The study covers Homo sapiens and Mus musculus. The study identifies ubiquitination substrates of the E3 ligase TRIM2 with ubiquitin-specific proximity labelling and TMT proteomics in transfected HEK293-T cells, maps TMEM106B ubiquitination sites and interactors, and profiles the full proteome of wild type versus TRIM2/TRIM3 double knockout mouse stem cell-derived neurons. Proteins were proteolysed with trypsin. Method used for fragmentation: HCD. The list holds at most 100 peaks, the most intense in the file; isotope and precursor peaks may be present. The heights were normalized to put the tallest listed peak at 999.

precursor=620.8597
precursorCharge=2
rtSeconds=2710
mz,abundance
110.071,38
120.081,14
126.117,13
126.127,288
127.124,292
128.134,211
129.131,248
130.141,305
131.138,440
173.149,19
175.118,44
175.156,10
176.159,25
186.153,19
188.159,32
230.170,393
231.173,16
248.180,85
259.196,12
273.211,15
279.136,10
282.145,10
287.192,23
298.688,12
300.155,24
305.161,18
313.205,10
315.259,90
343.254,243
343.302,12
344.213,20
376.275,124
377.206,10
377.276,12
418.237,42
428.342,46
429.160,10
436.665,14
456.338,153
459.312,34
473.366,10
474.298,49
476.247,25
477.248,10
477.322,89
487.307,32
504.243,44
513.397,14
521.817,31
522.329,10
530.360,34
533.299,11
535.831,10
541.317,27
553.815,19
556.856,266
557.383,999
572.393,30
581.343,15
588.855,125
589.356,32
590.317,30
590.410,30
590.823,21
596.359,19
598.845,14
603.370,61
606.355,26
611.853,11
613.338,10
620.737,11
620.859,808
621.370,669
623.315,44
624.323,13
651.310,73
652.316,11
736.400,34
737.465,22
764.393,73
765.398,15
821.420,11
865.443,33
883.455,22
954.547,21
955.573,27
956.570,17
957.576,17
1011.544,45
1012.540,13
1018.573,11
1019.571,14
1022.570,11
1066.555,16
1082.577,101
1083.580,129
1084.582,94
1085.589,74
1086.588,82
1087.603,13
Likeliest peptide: [+229.1629]-GGC[+57.0215]FITK[+229.1629] - 0.99
Mods: a TMT 6/10/11-plex tag on the N-terminus, carbamidomethylation on C3 and a TMT 6/10/11-plex tag on K7
Calculated monoisotopic mass: 1239.7051 Da
Bond coverage: 6 of 6
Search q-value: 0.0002
From protein: pre-rRNA 2'-O-ribose RNA methyltransferase FTSJ3 (Ftsj3, Q9DBE9)
Residues: 151-157
Protein's organism: Mus musculus
Matched peaks: y1 376.275, y2 477.322, y3 590.410, b1 287.192, b2 344.213, b3 504.243, b4 651.310, b5 764.393, b6 865.443, y2-H2O 459.312, y3-H2O 572.393, a1 259.196, a3 476.247, a4 623.315, a5 736.400, precursor-H2O(2+) 611.853, precursor(2+) 620.859, imm(F) 120.081, tag ion 230.170, tag reporter 126.117, tag reporter 126.127, tag reporter 127.124, tag reporter 128.134, tag reporter 129.131, tag reporter 130.141, tag reporter 131.138, tag ion+i 231.173, y1+i 377.276, a3+i 477.248, a4+i 624.323, b4+i 652.316, b5+i 765.398